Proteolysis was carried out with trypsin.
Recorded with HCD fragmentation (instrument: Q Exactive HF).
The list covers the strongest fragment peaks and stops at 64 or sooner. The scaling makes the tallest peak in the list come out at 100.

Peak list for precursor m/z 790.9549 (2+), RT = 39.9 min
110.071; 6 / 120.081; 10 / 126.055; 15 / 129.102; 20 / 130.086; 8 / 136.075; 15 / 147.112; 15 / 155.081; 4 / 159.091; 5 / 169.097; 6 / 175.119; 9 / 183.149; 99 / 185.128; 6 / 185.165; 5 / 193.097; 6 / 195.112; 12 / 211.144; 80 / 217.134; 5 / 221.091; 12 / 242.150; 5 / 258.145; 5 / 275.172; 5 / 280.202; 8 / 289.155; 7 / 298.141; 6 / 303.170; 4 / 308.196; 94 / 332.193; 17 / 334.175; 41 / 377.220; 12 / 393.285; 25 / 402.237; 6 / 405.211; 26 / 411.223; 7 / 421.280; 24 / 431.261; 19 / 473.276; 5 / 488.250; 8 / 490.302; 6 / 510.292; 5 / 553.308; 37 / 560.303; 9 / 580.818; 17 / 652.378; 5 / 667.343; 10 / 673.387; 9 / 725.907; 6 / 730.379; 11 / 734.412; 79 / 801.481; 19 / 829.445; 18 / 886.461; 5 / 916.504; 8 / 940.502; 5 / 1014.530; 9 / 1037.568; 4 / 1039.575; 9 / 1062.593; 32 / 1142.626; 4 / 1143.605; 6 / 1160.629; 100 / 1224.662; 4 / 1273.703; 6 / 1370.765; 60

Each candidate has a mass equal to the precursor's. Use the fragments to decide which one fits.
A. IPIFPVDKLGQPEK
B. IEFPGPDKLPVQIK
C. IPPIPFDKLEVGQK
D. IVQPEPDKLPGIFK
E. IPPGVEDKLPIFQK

Select C (IPPIPFDKLEVGQK). b and y ions with a match: 4 for A, 2 for B, 16 for C, 2 for D and 7 for E.

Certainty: 0.99
Interpreted peaks:
1160.629 → y10
183.149 → a2
308.196 → b3
211.144 → b2
734.412 → y13^2
1370.765 → y12
393.285 → a4
421.280 → b4
129.102 → y1-H2O
801.481 → y7
431.261 → y4
580.818 → y10^2
332.193 → y3
147.112 → y1
195.112 → internal PP
730.379 → internal PFDKLE
120.081 → Imm-F
667.343 → internal PPIPFD
673.387 → y6
560.303 → y5
280.202 → a3
488.250 → internal PFDK
916.504 → y8
130.086 → y1-NH3
1273.703 → y11
1143.605 → y10-NH3
258.145 → y2-NH3
275.172 → y2
1142.626 → y10-H2O